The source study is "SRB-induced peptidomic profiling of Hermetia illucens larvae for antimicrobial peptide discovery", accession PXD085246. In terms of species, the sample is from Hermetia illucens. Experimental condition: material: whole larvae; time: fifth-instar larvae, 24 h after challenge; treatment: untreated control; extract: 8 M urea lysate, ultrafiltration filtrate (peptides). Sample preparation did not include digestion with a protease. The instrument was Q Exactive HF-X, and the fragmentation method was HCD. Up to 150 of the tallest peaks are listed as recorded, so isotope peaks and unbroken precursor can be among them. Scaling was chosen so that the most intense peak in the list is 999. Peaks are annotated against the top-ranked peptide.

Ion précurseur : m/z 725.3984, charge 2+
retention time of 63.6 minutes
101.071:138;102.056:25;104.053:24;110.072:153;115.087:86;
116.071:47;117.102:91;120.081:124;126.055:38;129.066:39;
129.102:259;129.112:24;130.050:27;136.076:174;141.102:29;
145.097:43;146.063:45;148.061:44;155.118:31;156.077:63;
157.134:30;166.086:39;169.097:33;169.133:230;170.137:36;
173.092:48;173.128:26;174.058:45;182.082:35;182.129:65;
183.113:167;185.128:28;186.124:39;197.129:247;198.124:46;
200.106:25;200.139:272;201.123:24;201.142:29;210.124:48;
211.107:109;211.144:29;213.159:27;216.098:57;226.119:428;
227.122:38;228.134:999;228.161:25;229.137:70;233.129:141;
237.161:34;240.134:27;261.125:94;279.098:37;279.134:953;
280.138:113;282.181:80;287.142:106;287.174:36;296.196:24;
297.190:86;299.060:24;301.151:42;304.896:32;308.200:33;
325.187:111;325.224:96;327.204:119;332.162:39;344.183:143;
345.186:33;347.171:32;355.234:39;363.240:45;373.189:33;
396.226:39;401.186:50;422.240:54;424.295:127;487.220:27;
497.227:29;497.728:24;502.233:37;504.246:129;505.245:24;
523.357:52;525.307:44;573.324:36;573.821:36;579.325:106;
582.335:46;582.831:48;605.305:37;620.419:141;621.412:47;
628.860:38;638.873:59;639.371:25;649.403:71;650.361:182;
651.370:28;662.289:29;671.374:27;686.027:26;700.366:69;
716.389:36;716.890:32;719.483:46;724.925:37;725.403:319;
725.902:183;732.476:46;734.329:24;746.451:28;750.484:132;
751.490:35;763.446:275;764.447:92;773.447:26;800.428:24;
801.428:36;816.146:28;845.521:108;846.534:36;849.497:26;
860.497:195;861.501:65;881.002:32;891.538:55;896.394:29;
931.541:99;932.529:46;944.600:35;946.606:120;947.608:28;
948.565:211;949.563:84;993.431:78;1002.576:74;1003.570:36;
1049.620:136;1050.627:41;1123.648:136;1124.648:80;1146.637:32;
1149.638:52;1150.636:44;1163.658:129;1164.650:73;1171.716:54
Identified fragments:
725.40 parent++
763.45 y7
948.57 y9
725.90 parent++ iso1
650.36 y6
344.18 b6++
1049.62 y10
1163.66 y11
120.08 imm(F)
579.33 y5
287.14 b2
931.54 y9-NH3
764.45 y7 iso1
949.56 y9 iso1
638.87 y12++
891.54 y8
401.19 b3
582.34 y11++
146.06 a1
174.06 b1
525.31 y10++
1050.63 y10 iso1
166.09 y1
502.23 b4
716.39 parent-H2O++
287.17 internal TGK
573.82 y11-NH3++
573.32 y11-H2O++
373.19 a3
716.89 parent-H2O++ iso1
1146.64 y11-NH3
651.37 y6 iso1
639.37 y12++ iso1
129.11 imm(R)
104.05 imm(M)
800.43 b7
Proposed peptide: [Acetyl]-MINTGKLAGRTVF
Assignment confidence: 99%
Formula: C64H108N18O18S
Theoretical neutral mass: 1448.7810 Da
Precursor error: +0.9 ppm
Share of listed intensity explained: 24%
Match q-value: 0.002
Protein's organism: Hermetia illucens
Measured neutral mass: 1448.782 Da
Probable second peptide in the scan: VQVPVKVPVPQPY/2 at m/z 725.43, with y1 182.08, b2 228.13, y2 279.13, b3 327.20, y4 504.25, y6 700.37, b7 750.48, b9 946.61, y10 1123.65, b11 1171.72